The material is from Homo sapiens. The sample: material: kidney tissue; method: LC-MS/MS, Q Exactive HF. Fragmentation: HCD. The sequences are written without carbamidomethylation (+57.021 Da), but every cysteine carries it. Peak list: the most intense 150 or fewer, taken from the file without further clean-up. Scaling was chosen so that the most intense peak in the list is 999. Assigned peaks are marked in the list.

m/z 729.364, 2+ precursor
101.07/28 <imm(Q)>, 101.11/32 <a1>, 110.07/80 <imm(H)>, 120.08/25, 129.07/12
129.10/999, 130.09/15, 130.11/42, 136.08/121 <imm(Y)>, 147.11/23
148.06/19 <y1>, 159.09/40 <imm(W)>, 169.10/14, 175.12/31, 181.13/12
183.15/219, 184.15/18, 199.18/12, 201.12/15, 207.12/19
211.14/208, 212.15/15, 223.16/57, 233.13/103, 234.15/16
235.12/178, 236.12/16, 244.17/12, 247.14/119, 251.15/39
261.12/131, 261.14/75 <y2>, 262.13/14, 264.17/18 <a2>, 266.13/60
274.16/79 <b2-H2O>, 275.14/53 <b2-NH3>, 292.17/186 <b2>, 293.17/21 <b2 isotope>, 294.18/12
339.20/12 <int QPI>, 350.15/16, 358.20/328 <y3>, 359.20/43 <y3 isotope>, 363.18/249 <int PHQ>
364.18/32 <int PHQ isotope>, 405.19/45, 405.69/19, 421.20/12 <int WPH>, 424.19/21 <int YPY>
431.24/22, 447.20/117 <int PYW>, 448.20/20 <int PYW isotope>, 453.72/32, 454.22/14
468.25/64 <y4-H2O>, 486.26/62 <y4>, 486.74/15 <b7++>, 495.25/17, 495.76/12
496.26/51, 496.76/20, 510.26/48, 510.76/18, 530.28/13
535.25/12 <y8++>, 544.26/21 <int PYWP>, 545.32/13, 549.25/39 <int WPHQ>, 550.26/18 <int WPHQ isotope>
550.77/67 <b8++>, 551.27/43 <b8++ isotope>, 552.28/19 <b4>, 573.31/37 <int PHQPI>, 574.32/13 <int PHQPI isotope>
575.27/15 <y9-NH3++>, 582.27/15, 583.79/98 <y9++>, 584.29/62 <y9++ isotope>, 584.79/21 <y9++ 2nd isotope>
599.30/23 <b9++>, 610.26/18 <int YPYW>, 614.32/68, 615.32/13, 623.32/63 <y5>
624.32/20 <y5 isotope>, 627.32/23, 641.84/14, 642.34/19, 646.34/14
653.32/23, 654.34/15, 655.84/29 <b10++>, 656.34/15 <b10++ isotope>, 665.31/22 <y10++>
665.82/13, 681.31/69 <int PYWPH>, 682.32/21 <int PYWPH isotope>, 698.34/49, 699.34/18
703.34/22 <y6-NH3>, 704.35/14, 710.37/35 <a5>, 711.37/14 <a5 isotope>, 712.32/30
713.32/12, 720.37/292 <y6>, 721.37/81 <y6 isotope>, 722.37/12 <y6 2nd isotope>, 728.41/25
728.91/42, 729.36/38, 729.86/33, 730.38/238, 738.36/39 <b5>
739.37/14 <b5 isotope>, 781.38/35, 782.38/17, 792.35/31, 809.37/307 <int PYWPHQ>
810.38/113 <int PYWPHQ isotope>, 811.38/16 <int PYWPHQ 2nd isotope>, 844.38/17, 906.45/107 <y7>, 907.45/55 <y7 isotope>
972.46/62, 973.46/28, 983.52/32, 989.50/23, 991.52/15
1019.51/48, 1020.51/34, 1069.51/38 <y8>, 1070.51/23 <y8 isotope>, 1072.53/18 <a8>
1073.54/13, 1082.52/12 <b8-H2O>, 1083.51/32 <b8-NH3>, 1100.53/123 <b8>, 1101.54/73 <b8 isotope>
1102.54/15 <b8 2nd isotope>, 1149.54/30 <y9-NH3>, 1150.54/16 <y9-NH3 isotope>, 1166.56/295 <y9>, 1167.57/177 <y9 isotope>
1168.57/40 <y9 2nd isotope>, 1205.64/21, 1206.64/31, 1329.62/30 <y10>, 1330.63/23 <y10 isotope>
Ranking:
1) KYPYWPHQPIE, 99%
PTMs: none
Formula: C72H96N16O17
Protein's organism: Homo sapiens
Precursor neutral mass: 1456.713 Da